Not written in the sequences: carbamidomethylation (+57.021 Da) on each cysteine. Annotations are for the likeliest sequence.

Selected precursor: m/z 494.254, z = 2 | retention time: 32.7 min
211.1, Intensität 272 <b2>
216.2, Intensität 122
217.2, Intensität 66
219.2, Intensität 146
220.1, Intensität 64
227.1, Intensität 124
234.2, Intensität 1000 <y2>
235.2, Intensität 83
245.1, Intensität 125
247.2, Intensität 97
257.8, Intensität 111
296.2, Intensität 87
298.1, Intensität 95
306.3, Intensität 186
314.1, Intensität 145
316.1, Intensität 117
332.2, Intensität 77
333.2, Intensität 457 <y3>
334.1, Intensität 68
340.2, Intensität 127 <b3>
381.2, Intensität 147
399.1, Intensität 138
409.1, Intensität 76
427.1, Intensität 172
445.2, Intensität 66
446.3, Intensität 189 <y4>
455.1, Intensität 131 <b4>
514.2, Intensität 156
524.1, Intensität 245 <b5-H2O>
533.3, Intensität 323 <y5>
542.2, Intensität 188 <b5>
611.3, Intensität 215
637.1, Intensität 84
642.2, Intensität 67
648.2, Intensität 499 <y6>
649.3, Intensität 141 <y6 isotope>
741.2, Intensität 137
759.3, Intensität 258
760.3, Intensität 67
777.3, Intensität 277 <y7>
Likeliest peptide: (pyro)-QVEDSLVSK
Conf.: firm
Could also be: none close
Modifications: cyclisation to pyroglutamate on the N-terminus
Monoisotopic mass: 986.4920 Da
Explained intensity: 54%
Backbone bonds with an ion: 6 of 8
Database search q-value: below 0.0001
Neutral mass: 986.493 Da

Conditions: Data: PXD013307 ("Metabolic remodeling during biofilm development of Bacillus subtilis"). This sample is of Bacillus subtilis subsp. subtilis NCIB 3610 = ATCC 6051 = DSM 10 origin. Conditions of this sample: strain: NCIB 3610; material: pellicle biofilm cells; time: 32 h. Enzyme used for proteolysis: trypsin. MS2 fragmentation method: HCD. Fragment masses are of low resolution, good to about 0.5 m/z.